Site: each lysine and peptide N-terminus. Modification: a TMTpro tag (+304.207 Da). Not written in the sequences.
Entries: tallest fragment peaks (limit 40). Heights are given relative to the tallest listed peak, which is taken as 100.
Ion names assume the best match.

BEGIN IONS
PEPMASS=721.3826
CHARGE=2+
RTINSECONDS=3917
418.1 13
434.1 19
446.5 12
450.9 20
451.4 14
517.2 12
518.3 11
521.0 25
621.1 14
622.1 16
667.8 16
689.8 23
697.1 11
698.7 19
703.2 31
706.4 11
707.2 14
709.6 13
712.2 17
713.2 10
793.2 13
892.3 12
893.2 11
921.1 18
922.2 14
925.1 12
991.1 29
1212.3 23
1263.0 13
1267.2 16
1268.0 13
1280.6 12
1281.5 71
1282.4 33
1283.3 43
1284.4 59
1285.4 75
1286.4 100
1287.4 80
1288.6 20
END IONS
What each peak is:
  450.9 y3
  521.0 b2
  712.2 precursor-H2O^2
  793.2 b5
  892.3 b6
  921.1 y8
  991.1 b7
  1267.2 b9
  1268.0 b9 13C
Proposed peptide: SEASNVVFER [fairly high, 90%]
Modifications: only the fixed ones | Formula: C56[13C]7H101N15[15N]2O21 | Error: -1.9 ppm | Observed mass: 1440.751 Da | Order not shown by the fragments: S1-E2, A3-N5, F8-E9

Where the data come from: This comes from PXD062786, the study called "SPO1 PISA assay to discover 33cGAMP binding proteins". Organism of origin: Bacillus phage SPO1. Experimental condition: material: phage-infected cell lysate; extract: soluble protein after heat treatment (PISA); multiplexed conditions: buffer control, 3′3′-cGAMP 200 µM, 3′3′-cGG 200 µM; heat gradient 48–58 °C. Digestion protease: trypsin. Peptides were fragmented with CID and the spectra were recorded on Orbitrap Eclipse. Fragments were measured at unit resolution, so match them within 0.5 m/z.